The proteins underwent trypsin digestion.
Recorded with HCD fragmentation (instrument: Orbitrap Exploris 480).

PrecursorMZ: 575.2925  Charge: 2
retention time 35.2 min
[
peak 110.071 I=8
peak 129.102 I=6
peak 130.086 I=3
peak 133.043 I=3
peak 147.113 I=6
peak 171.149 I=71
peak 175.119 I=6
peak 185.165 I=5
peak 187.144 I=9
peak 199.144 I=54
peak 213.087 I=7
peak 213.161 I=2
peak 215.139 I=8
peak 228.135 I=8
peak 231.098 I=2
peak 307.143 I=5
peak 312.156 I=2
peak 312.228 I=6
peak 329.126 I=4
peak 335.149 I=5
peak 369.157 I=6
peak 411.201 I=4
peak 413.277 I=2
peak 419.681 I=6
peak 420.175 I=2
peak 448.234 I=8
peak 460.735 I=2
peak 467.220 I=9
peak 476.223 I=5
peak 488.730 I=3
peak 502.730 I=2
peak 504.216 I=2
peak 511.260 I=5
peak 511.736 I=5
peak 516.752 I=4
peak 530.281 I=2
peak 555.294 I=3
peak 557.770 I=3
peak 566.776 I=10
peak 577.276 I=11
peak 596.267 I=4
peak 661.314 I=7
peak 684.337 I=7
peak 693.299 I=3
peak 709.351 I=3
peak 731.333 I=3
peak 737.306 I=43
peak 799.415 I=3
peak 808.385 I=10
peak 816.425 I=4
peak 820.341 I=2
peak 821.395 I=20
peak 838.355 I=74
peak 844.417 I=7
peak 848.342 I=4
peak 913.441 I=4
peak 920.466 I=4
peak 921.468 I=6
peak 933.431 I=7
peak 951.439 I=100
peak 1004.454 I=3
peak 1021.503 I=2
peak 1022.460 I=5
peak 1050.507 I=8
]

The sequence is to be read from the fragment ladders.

Precursor m/z 575.2925, charge 2+, neutral mass 1148.570 Da.

Start at 19.018 (water plus a proton) and follow the y series from the C-terminus:
y1 175.119: +156.101 = R
y2 335.149: +160.030 = C(+57.02)
y3 448.234: +113.085 = L/I
y4 577.276: +129.042 = E
y5 737.306: +160.030 = C(+57.02)
y6 838.355: +101.049 = T
y7 951.439: +113.084 = L/I
y8 1050.507: +99.068 = V
Beyond the last y ion, up to the whole peptide (MH+): 99.07 = V

b series read N-terminus first; origin at a proton (1.007):
b2 199.144: +198.137 = tentatively V + V
b3 312.228: +113.084 = L/I
b4 413.277: +101.049 = T

The peptide VVLTC(+57.02)ELC(+57.02)R is the match, with a theoretical mass of 1148.568 Da. The ladders do not distinguish L from I.

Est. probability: 0.99
Peak assignments:
y7+: 951.44
y6+: 838.36
a2+: 171.15
b2+: 199.14
y5+: 737.31
y4+: 577.28
parent-NH3++: 566.78
internal LT-CO: 187.14
y7-H2O++: 467.22
y8+: 1050.51
y3+: 448.23
internal LT: 215.14
b6-H2O+: 684.34
y7-H2O+: 933.43
y6++: 419.68
y1+: 175.12
y5++: 369.16
b3+: 312.23
y7++: 476.22
internal VL-CO: 185.17
y2+: 335.15
y8-H2O++: 516.75
immonium C(cam): 133.04
b5-H2O+: 555.29
y6-H2O+: 820.34
internal VL: 213.16
b4+: 413.28
internal LTC(+57.02)E: 504.22